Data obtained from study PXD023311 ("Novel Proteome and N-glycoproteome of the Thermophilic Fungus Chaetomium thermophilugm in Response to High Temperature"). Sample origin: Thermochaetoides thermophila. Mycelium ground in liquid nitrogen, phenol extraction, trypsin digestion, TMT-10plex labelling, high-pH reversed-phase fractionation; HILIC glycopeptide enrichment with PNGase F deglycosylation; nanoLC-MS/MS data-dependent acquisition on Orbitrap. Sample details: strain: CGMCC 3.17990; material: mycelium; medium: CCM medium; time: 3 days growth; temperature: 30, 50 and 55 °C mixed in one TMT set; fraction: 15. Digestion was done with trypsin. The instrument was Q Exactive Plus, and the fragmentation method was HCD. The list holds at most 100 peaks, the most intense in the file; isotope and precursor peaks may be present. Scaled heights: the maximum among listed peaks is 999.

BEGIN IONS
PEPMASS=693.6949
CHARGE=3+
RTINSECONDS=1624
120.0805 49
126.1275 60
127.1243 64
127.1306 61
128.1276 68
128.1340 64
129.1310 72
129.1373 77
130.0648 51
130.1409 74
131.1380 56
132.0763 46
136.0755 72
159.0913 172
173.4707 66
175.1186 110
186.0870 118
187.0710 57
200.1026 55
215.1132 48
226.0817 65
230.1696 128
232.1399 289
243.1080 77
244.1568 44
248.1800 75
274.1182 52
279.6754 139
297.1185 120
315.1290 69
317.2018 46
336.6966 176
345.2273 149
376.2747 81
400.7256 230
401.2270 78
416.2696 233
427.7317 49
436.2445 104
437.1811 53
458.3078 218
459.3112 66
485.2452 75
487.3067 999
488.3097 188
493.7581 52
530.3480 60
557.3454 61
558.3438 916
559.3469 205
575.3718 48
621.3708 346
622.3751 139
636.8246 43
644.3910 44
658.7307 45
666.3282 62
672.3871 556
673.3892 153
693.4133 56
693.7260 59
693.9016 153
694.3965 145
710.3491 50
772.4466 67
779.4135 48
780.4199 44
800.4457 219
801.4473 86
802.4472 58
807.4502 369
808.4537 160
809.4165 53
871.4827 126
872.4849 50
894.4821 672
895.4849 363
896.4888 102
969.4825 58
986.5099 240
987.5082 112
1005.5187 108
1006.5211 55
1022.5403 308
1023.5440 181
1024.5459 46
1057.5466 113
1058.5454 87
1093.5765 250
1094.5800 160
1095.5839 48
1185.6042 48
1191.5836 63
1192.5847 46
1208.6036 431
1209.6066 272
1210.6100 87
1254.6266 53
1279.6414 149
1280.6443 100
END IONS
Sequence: [+229.1629]-SVAANQADAQSWYLLGR
Estimated confidence: 0.99
Modified residues: a TMT 6/10/11-plex tag on the N-terminus; Chemical formula: C89[13C]4H144N25[15N]O28; Theoretical neutral mass: 2078.0748 Da; Precursor error: -5.7 ppm; Matched intensity: 83%; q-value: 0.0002; Protein match: Uncharacterized protein (CTHT_0004500, G0RXW2); Residues: 284-300; Taxon: Chaetomium thermophilum; Neutral mass: 2078.063 Da; Stretches of unproven order: none
Labelled peaks: reporter ion (126.1275), reporter ion (127.1243), reporter ion (127.1306), reporter ion (128.1276), reporter ion (128.1340), reporter ion (129.1310), reporter ion (129.1373), reporter ion (130.1409), reporter ion (131.1380), immonium Y (136.0755), immonium W (159.0913), y_1 (175.1186), internal AN (186.0870), internal AD (187.0710), internal QA (200.1026), y_2-NH3 (215.1132), tag ion (230.1696), y_2 (232.1399), internal NQ (243.1080), internal SW (274.1182), internal QAD (315.1290), b_1 (317.2018), y_3 (345.2273), b_2 (416.2696), internal SWY (437.1811), y_4 (458.3078), y_4+i (459.3112), b_3 (487.3067), b_3+i (488.3097), a_4 (530.3480), b_4 (558.3438), b_4+i (559.3469), y_5 (621.3708), y_5+i (622.3751), a_5 (644.3910), b_5 (672.3871), b_5+i (673.3892), a_6 (772.4466), b_6 (800.4457), b_6+i (801.4473), b_6+2i (802.4472), y_6 (807.4502), y_6+i (808.4537), b_7 (871.4827), b_7+i (872.4849), y_7 (894.4821), y_7+i (895.4849), y_7+2i (896.4888), b_8-NH3 (969.4825), b_8 (986.5099), b_8+i (987.5082), y_8-NH3 (1005.5187), y_8-NH3+i (1006.5211), y_8 (1022.5403), y_8+i (1023.5440), y_8+2i (1024.5459), b_9 (1057.5466), b_9+i (1058.5454), y_9 (1093.5765), y_9+i (1094.5800), y_9+2i (1095.5839), b_10 (1185.6042), y_10-NH3 (1191.5836), y_10-NH3+i (1192.5847), y_10 (1208.6036), y_10+i (1209.6066), y_10+2i (1210.6100), b_11-H2O (1254.6266), y_11 (1279.6414), y_11+i (1280.6443)